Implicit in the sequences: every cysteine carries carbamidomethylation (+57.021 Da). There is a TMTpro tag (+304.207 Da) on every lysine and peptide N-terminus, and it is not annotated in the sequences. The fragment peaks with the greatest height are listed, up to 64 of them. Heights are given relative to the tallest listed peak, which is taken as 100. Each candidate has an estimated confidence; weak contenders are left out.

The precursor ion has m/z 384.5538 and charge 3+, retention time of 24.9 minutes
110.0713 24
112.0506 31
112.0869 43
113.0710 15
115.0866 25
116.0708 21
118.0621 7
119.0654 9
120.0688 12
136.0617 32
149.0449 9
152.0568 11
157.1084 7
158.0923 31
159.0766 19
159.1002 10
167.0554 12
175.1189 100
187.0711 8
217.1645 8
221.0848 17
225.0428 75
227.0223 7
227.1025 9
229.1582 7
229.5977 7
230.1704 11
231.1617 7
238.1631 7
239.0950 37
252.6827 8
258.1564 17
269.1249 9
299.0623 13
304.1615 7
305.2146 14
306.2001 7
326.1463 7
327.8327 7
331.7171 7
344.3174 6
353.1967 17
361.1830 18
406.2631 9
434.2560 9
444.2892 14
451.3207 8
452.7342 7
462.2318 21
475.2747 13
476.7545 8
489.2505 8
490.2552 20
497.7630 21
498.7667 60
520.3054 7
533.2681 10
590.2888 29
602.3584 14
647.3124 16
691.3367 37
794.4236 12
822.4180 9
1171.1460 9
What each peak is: [(175.1189, "y1 +R"), (304.1615, "y2 +E"), (361.1830, "y3 +G"), (462.2318, "y4 +T"), (533.2681, "y5 +A"), (590.2888, "y6 +G"), (691.3367, "y7 +T"), (231.1617, "b1++ +R"), (157.1084, "y1-H2O"), (158.0923, "y1-NH3"), (602.3584, "b3-NH3"), (112.0869, "imm. R-NH3"), (305.2146, "whole tag")]
Sequence: RTGATGER
Probability correct: 99%
Other contenders: none found
Mods: only the fixed ones; Bond coverage: 7 of 7; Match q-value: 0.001; Measured neutral mass: 1150.640 Da; Order taken from the database: none

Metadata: Organism of origin: Homo sapiens. The study asks how a gain-of-function mutation in the ubiquitin ligase adaptor KLHL24 causes heart failure. It compares patient-derived induced pluripotent stem cell cardiomyocytes carrying the mutation with gene-repaired isogenic controls by TMT proteomics, and patient left ventricle tissue with control tissue by label-free proteomics. Peptides were generated by digestion with trypsin. For these measurements the instrument was Orbitrap Exploris 480 and fragmentation was done by HCD.